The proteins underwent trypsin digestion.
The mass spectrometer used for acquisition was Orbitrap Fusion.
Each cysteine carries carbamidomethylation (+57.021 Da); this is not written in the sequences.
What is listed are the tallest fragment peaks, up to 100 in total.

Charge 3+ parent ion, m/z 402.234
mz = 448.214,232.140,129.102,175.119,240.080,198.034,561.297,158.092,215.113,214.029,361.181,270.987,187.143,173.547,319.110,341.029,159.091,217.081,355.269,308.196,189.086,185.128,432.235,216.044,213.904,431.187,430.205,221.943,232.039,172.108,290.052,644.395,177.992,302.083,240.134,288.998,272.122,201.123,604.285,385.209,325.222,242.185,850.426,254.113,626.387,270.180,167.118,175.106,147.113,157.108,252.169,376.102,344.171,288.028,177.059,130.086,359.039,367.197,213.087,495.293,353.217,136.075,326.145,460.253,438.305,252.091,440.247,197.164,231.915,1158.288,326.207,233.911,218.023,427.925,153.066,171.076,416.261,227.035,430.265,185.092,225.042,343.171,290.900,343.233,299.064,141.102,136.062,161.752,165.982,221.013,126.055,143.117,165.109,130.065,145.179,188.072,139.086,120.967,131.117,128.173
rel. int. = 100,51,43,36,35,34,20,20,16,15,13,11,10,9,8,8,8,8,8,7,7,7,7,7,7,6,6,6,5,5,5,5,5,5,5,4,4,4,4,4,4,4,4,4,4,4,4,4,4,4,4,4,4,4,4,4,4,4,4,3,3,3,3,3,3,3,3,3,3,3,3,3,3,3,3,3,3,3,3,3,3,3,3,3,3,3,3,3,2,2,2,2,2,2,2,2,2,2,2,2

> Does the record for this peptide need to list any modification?
None to report.

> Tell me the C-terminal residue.
R = arginine.

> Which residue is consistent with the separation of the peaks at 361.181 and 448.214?
The gap is 87.033, which matches serine (S), residue mass 87.032.

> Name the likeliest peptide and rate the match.
LKLSTTLSEGR - near certain, 98%

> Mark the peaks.
157.108  y1-H2O
158.092  y1-NH3
175.119  y1
215.113  y2-NH3
232.140  y2
242.185  b2
343.171  y3-H2O
355.269  b3
361.181  y3
430.205  y4-H2O
430.265  KLST internal
431.187  y4-NH3
448.214  y4
561.297  y5
626.387  b6-H2O
644.395  b6
850.426  y8

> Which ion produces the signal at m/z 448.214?
What appears at m/z 448.214 is y4, namely the last 4 residues (SEGR), charge 1+.

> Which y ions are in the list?
y1, y2, y3, y4, y5 and y8.

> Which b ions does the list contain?
b2, b3 and b6.

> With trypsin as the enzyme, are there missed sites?
1, located after K2.